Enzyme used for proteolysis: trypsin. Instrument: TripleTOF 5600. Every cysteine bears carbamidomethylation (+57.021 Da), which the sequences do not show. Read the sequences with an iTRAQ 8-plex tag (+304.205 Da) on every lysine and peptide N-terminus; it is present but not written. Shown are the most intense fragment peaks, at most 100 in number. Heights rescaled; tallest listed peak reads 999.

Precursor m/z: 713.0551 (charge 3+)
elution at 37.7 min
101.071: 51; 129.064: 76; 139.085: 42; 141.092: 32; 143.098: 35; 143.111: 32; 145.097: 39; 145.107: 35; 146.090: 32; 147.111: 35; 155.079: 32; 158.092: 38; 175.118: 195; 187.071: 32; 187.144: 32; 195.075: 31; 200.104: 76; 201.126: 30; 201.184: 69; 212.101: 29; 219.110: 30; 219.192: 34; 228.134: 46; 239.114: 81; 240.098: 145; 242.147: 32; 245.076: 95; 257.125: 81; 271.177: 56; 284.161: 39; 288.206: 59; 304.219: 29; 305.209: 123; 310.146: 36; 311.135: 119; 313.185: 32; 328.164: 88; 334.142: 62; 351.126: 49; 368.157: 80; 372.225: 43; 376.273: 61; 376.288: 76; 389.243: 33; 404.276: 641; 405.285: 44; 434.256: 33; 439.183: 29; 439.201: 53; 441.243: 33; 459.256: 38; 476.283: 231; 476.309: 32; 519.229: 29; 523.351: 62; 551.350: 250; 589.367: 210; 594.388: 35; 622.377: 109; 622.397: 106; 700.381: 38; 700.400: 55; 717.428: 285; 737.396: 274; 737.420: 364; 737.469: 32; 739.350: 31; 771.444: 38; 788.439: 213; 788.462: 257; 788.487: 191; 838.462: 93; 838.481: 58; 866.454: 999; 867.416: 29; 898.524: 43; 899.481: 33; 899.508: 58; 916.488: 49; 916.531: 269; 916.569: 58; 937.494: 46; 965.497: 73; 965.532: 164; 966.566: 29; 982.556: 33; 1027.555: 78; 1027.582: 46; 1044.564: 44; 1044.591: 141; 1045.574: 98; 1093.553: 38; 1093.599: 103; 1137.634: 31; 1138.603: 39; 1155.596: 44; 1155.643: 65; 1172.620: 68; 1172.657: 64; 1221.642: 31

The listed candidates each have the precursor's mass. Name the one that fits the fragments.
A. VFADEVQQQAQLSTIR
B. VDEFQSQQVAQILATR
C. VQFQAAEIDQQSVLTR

A fits best. How many b and y ions match? 18 for A, 2 for B and 3 for C.

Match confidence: 99%
Peak assignments: 101.07 -> imm Q; 158.09 -> y1-17; 175.12 -> y1; 187.07 -> AD internal; 200.10 -> QA internal; 201.13 -> LS internal; 228.13 -> VQ internal; 245.08 -> DE internal; 257.13 -> QQ internal; 271.18 -> y2-17; 288.21 -> y2; 313.19 -> AQL internal; 328.16 -> QQA internal; 334.14 -> FAD internal; 372.23 -> y3-17; 376.29 -> a1; 389.24 -> y3; 404.28 -> b1; 441.24 -> QAQL internal; 459.26 -> y4-17; 476.28 -> y4; 523.35 -> a2; 551.35 -> b2; 589.37 -> y5; 594.39 -> a3; 622.38 -> b3; 700.40 -> y6-17; 717.43 -> y6; 737.42 -> b4; 771.44 -> y7-17; 788.46 -> y7; 838.46 -> a5; 866.45 -> b5; 898.52 -> y8-18; 899.51 -> y8-17; 916.53 -> y8; 965.53 -> b6; 1027.56 -> y9-17; 1044.59 -> y9; 1093.60 -> b7; 1155.60 -> y10-17; 1172.62 -> y10; 1221.64 -> b8